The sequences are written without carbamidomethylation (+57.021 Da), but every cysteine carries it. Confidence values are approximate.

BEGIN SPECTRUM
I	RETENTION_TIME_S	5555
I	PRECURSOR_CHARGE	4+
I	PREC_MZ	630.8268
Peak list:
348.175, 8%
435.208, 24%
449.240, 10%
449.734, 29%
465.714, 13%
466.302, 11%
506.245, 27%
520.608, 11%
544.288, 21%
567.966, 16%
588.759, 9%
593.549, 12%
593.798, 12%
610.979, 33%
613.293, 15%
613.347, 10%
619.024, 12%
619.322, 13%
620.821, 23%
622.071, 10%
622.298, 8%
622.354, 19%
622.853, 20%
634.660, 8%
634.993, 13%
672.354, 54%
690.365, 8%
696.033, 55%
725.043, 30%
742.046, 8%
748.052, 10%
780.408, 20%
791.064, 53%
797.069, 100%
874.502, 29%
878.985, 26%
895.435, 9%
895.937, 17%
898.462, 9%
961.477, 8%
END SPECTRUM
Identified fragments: 348.175 is y3, 435.208 is y4, 506.245 is y5, 619.322 is y6, 690.365 is y7, 961.477 is y10, 780.408 is b13^2, 520.608 is b13^3, 544.288 is b14^3, 567.966 is b15^3, 610.979 is b16^3, 634.660 is b17^3, 672.354 is b18^3, 696.033 is b19^3, 725.043 is b20^3, 797.069 is b22^3, 634.993 is b17^3 M+1
Interpretation: ERHLPHVGFFEPIAAEALASSEL (probable)
Mods: none; Calculated monoisotopic mass: 2519.2809 Da; Intensity explained: 54%; Bonds covered: 9 of 22; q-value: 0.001; Protein match: Phosphate acetyltransferase (CHLRE_09g396650v5, A8IZZ9); Residues: 86-108; Species: Chlamydomonas reinhardtii; Stretches of unproven order: E1-I13, S21-E22

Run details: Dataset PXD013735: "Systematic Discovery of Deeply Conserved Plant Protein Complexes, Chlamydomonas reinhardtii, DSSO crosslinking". The sample was sourced from Chlamydomonas reinhardtii. Experimental condition: run type: fraction series; strain: UTEX 90; material: whole-cell native extract; treatment: DSSO crosslinking (0.5 mM, 1 hour); extract: size exclusion chromatography fraction of native extract; fraction: SEC fraction 19. The protein sample was treated with chymotrypsin for digestion. Instrument: Orbitrap Fusion Lumos, CID.